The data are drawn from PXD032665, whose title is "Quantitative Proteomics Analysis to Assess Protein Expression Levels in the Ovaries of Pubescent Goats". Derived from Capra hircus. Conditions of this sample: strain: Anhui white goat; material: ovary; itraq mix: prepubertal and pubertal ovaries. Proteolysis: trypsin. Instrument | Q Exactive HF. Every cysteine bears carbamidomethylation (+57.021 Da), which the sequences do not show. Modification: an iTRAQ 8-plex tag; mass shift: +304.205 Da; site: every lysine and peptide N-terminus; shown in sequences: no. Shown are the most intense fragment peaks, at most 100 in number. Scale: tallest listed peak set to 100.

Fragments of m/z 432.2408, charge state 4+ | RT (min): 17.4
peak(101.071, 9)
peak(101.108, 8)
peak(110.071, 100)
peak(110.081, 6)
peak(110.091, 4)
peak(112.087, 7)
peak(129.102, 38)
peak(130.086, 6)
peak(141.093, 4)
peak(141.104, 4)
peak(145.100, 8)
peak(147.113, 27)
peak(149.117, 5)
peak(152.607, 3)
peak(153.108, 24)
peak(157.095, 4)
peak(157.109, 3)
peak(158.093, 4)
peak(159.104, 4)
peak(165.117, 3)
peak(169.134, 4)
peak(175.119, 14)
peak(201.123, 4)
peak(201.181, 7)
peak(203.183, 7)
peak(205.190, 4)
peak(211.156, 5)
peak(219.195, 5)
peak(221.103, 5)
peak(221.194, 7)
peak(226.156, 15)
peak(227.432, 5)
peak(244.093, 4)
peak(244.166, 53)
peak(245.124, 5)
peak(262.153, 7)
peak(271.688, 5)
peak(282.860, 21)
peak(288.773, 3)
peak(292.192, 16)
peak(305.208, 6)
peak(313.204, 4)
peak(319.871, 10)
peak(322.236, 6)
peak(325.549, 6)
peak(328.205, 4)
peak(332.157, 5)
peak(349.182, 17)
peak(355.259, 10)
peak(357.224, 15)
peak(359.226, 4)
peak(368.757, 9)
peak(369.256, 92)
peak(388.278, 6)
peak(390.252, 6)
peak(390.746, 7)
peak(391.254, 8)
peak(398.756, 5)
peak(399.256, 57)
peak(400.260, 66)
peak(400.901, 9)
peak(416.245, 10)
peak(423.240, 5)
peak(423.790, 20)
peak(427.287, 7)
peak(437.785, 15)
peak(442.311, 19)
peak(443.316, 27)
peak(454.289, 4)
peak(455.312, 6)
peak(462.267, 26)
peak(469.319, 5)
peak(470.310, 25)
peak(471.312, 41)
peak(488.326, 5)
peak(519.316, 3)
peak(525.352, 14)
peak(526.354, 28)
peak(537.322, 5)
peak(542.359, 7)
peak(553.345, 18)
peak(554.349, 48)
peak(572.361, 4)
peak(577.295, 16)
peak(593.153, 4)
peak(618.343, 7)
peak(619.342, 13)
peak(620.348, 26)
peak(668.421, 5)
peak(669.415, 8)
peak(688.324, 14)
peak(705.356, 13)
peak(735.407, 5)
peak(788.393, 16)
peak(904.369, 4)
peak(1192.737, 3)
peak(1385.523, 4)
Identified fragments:
110.071,imm H
369.256,b1 2+
462.267,y4
349.182,y3
788.393,y7-CH4SO
577.295,y5
292.192,b2 3+
437.785,b2 2+
688.324,y6-NH3
175.119,y1
705.356,y6
416.245,precursor-CH4SO 4+
101.071,imm Q
112.087,imm R-NH3
262.153,y2
332.157,y3-NH3
245.124,y2-NH3
158.093,y1-NH3
157.109,y1-H2O
Peptide: KHM(+15.99)QDLSSR
Est. probability: 99%
Chemical formula: C58[13C]14H124N22[15N]2O22S; Calculated monoisotopic mass: 1724.9453 Da; Bond coverage: 8 of 8; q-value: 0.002; Measured neutral mass: 1724.934 Da